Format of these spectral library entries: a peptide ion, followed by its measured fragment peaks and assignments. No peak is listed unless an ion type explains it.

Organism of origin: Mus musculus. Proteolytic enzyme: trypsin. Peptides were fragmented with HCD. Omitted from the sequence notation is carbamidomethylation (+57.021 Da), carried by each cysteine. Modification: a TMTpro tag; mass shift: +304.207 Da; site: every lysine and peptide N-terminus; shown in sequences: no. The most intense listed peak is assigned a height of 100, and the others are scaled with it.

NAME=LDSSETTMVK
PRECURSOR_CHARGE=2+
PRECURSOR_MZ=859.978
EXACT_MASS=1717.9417
1301.662, 9 = y_9
1268.639, 22 = b_9
1186.635, 19 = y_8
1169.564, 17 = b_8
1151.555, 8 = b_8-H2O
1099.603, 7 = y_7
1038.528, 21 = b_7
1020.518, 12 = b_7-H2O
1012.571, 7 = y_6
938.483, 18 = b_6 M+1
937.482, 18 = b_6
883.525, 20 = y_5
836.432, 29 = b_5
782.475, 20 = y_4
707.390, 13 = b_4
681.430, 25 = y_3
620.358, 14 = b_3
550.389, 36 = y_2
533.326, 67 = b_2
451.320, 100 = y_1
418.299, 40 = b_1
390.303, 14 = a_1
305.214, 26 = whole tag
END
ID confidence: 0.99

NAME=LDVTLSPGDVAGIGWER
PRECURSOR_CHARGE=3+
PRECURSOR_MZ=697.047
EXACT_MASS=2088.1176
1243.609, 22 = y_12
1202.659, 5 = b_9
1156.575, 100 = y_11
1059.522, 36 = y_10
1002.501, 17 = y_9
933.558, 49 = b_6
915.547, 24 = b_6-H2O
905.562, 6 = a_6
887.474, 33 = y_8
846.526, 37 = b_5
828.516, 12 = b_5-H2O
818.532, 5 = a_5
788.405, 80 = y_7
733.442, 90 = b_4
717.368, 63 = y_6
715.432, 73 = b_4-H2O
705.447, 4 = a_4
660.347, 10 = y_5
632.394, 48 = b_3
622.307, 4 = y_12++
604.401, 4 = a_3
578.791, 23 = y_11++
547.263, 33 = y_4
533.326, 52 = b_2
490.241, 5 = y_3
440.214, 7 = int(PGDVA)
418.299, 15 = b_1
369.177, 13 = int(PGDV)
357.141, 13 = int(SPGD)
305.215, 4 = whole tag
304.162, 4 = y_2
287.135, 3 = y_2-NH3
270.109, 60 = int(PGD)
244.108, 3 = int(GW)
242.114, 4 = int(SPG)
201.123, 7 = int(VT)
183.113, 3 = int(VT-H2O)
175.119, 18 = y_1
159.092, 4 = Imm-W
155.082, 8 = int(PG)
END
ID confidence: 0.99

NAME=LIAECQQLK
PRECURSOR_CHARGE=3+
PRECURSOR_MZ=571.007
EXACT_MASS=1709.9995
1147.613, 3 = b_7
1019.552, 9 = b_6
891.494, 19 = b_5
863.499, 6 = a_5
820.522, 4 = y_4
803.495, 7 = y_4-NH3
731.463, 80 = b_4
703.468, 7 = a_4
692.463, 21 = y_3
675.437, 13 = y_3-NH3
674.454, 4 = y_3-H2O
602.420, 61 = b_3
564.405, 65 = y_2
531.383, 52 = b_2
503.389, 2 = a_2
451.320, 100 = y_1
418.299, 28 = b_1
417.156, 5 = int(CQQ)
390.304, 6 = a_1
305.214, 8 = whole tag
290.081, 2 = int(EC)
289.097, 19 = int(CQ)
272.070, 11 = int(EC-H2O)
257.124, 4 = int(QQ)
201.087, 9 = int(AE)
END
ID confidence: 0.99